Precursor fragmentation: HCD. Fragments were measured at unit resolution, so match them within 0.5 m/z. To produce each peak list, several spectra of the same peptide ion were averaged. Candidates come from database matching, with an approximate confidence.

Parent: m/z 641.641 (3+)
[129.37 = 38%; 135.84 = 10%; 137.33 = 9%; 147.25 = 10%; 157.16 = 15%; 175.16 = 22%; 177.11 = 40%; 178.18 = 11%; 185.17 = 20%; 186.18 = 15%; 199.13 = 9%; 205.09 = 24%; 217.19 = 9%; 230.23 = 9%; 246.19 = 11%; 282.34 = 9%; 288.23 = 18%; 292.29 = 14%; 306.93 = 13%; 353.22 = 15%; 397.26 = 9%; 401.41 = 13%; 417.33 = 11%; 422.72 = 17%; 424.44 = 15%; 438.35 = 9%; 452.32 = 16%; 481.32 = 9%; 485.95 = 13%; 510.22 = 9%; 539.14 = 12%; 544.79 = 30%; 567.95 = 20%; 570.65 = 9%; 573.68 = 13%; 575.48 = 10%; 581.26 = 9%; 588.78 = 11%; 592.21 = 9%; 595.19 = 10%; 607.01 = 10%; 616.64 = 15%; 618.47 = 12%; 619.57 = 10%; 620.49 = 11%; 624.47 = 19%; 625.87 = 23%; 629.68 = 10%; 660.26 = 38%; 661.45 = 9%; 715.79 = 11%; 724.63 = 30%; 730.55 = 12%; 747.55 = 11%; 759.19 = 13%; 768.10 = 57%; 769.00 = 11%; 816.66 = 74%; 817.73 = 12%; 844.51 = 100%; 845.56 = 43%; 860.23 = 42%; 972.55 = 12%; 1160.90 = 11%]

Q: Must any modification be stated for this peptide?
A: No modifications to list.

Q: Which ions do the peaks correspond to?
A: y_7 at 844.51, y_15^2+ at 816.66, y_14^2+ at 768.10, y_7 isotope at 845.56, y_16^2+ at 860.23, a_2 at 177.11, y_5 at 660.26, y_15^3+ at 544.79, y_13^2+ at 724.63, b_2 at 205.09, y_1 at 175.16, y_2 at 288.23, y_7^2+ at 422.72, y_11^2+ at 616.64, y_1-H2O at 157.16, b_3 at 292.29, y_8 at 972.55, y_3 at 417.33, b_12^2+ at 588.78, y_5 isotope at 661.45

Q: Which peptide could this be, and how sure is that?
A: GFSPSESASTKPSQDELR, near certain

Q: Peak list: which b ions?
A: b2, b3 and b12.